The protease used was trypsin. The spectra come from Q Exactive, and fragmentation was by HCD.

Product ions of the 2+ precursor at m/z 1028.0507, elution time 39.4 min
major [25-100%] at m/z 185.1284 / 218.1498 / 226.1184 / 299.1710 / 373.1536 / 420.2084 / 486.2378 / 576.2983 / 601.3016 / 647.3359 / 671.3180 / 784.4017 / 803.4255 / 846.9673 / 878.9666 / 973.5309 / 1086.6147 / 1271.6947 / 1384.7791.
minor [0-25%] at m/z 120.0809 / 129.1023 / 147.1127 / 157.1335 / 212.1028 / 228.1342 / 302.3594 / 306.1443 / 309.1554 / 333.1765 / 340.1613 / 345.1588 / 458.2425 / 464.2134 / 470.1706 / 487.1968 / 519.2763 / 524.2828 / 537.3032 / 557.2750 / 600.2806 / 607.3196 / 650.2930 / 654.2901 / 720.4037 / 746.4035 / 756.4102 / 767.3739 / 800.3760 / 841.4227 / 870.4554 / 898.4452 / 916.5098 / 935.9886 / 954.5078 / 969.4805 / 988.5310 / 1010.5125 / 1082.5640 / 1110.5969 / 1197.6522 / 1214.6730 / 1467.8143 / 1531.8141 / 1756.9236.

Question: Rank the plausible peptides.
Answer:
* AINPQM(ox)IGQLGLGVAGVSDAK | 0.99

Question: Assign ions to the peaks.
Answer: int(PQM(ox)) = 373.1536 | y11 = 973.5309 | y14 = 1271.6947 | y18 2+ = 878.9666 | y7 = 647.3359 | y9 = 803.4255 | y4 = 420.2084 | y6 = 576.2983 | y2 = 218.1498 | int(PQ) = 226.1184 | b6 = 671.3180 | y12 = 1086.6147 | b7 = 784.4017 | int(PQM(ox)I) = 486.2378 | b3 = 299.1710 | y18-CH4SO 2+ = 846.9673 | y15 = 1384.7791 | b2 = 185.1284 | a2 = 157.1335 | y10 = 916.5098 | y16 = 1531.8141 | int(NPQM(ox)) = 487.1968 | y1 = 147.1127 | y18-NH3 2+ = 870.4554 | y3 = 333.1765 | y1-H2O = 129.1023 | y13 = 1214.6730 | b7-CH4SO = 720.4037 | y5 = 519.2763 | y8 = 746.4035 | int(NPQ) = 340.1613 | int(IN) = 228.1342 | y16-CH4SO = 1467.8143 | y19 2+ = 935.9886 | b6-CH4SO = 607.3196 | b10 = 1082.5640 | b5 = 524.2828 | b7-NH3 = 767.3739 | b9 = 969.4805 | b6-NH3 = 654.2901 | y18 = 1756.9236 | a7 = 756.4102 | int(NP) = 212.1028 | y13-NH3 = 1197.6522 | b8 = 841.4227

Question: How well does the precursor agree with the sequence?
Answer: The computed m/z is 1028.0488; the error is therefore +1.9 ppm.

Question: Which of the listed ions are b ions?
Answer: b2, b3, b5, b6, b7, b8, b9 and b10.

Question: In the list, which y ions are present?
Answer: y1, y2, y3, y4, y5, y6, y7, y8, y9, y10, y11, y12, y13, y14, y15, y16, y18 and y19.

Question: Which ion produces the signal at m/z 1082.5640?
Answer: What appears at m/z 1082.5640 is b10, namely the first 10 residues (AINPQMIGQL), charge 1+.